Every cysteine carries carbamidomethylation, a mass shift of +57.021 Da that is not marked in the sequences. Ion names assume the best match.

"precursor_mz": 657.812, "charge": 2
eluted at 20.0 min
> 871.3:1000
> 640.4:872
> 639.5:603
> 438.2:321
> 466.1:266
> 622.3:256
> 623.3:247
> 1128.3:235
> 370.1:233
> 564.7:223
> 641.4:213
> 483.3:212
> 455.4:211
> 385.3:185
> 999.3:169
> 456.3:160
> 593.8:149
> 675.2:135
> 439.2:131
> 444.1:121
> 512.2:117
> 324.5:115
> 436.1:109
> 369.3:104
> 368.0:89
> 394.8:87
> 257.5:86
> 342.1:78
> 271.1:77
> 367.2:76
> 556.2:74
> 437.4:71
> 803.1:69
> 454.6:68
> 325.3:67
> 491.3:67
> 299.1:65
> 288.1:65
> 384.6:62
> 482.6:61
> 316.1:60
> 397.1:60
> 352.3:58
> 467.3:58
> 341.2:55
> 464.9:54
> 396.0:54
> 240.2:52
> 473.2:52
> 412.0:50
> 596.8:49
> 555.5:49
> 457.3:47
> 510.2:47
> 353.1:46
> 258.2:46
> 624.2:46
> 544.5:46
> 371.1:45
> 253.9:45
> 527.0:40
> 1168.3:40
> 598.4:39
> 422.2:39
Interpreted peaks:
m/z 397.1: y(3)
m/z 512.2: y(4)
m/z 675.2: y(5)
m/z 871.3: y(7)
m/z 436.1: y(7)^2
m/z 999.3: y(8)
m/z 564.7: y(9)^2
m/z 316.1: b(3)
m/z 444.1: b(4)
m/z 640.4: b(6)
m/z 1168.3: b(10)
m/z 622.3: b(6)-H2O
m/z 288.1: a(3)
m/z 641.4: b(6) isotope
Assignment: SVEQPVYDYSK
Certainty: near certain, 99%
PTMs: none | Elemental formula: C59H87N13O21 | Monoisotopic mass: 1313.6139 Da | Share of listed intensity explained: 39% | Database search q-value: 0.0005 | From protein: Uridine kinase (udk, A0A2T5IRA3) | Location: 81-91 | Order not fixed by the main ion series: S1-V2, P5-V6, Y9-S10

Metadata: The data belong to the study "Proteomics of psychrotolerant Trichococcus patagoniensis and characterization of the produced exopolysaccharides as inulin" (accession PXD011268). Sample organism: Trichococcus patagoniensis. The sample: strain: DSM 18806T; material: cells; treatment: growth at 30 °C; extract: French press lysate, in-gel tryptic digest; fraction: gel slice d. The protease here was trypsin. How were the spectra acquired? On LTQ Orbitrap, using CID. Fragment tolerance: 0.5 m/z.